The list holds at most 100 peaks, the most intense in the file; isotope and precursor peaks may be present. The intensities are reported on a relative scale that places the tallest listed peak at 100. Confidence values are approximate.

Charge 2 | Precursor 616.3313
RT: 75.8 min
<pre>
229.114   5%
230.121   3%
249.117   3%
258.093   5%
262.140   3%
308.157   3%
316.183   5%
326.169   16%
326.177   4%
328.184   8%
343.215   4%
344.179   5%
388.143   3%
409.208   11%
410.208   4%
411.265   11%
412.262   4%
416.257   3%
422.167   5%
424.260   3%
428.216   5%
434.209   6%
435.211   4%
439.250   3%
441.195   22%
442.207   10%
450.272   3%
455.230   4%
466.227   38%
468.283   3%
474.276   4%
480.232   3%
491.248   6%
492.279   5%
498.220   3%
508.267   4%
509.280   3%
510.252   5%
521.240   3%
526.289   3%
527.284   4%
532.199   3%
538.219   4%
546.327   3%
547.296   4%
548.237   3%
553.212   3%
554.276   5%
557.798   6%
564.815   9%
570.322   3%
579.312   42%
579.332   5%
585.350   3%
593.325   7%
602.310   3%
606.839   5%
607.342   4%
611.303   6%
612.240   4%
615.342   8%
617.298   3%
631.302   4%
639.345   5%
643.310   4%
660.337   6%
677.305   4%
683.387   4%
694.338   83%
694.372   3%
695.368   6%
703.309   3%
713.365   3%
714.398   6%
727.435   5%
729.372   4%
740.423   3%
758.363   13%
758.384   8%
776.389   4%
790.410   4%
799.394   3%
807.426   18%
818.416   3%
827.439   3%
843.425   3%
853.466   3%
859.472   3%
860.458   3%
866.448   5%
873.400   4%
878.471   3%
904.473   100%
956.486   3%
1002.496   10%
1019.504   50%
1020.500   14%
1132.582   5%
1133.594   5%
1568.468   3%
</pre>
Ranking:
1. VIDPLDIGFDK - 99%
Formula: C57H90N12O18; Monoisotopic mass: 1230.6496 Da; Backbone bonds with an ion: 9 of 10; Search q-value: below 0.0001; Stretches of unproven order: D10-K11
Annotation:
* 904.473 = y8+
* 694.338 = y6+
* 1019.504 = y9+
* 579.312 = y5+
* 466.227 = y4+
* 441.195 = int. DPLD
* 807.426 = y7+
* 326.169 = int. IDP
* 1020.500 = y9+ isotope
* 409.208 = y3+
* 328.184 = b3+
* 557.798 = y10-H2O++
* 510.252 = y9++
* 1133.594 = y10+ isotope
* 1132.582 = y10+
* 410.208 = y3+ isotope
* 677.305 = y6-NH3+
* 262.140 = y2+
* 439.250 = int. IDPL

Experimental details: The digesting enzyme was trypsin. Spectra from timsTOF Pro.